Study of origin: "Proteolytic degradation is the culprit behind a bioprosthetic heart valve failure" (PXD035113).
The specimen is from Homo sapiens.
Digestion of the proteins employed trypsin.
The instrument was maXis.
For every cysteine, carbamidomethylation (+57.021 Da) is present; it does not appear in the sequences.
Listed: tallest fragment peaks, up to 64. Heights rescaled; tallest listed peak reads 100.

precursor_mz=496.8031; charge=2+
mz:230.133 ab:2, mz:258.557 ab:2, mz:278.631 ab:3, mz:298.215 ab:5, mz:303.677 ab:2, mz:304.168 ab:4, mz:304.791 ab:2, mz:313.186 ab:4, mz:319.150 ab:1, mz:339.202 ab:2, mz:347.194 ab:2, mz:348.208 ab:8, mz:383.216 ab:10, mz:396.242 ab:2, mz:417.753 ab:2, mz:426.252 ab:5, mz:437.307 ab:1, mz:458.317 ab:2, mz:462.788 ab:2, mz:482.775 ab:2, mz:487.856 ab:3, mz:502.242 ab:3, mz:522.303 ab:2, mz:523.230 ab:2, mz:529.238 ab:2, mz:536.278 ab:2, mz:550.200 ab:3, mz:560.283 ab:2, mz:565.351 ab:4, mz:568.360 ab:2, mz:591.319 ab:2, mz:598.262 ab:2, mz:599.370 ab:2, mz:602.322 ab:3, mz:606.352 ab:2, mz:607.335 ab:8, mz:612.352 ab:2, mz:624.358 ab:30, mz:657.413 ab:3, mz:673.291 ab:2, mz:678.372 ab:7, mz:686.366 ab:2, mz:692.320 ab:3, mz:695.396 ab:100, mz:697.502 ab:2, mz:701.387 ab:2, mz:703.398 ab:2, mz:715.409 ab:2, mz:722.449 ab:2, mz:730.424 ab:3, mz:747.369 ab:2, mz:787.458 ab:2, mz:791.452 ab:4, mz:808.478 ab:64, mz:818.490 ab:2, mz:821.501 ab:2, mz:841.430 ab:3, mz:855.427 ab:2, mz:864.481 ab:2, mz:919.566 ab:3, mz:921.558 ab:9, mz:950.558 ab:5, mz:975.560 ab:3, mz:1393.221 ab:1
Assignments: 383.22 (y3 +HAR); 624.36 (y5 +QL); 695.40 (y6 +A); 808.48 (y7 +L); 921.56 (y8 +L); 298.22 (b3 +ALL); 818.49 (b8); 607.34 (y5-NH3); 304.17 (y5-NH3^2); 678.37 (y6-NH3); 791.45 (y7-NH3); 730.42 (b7-NH3); 313.19 (internal-LAQ)
Peptide matches:
  ALLAQLHAR - 99%
Chemical formula: C44H77N15O11
Precursor error: -1.1 ppm
Bond coverage: 6 of 8
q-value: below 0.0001
Taxon: Homo sapiens
Neutral mass: 991.592 Da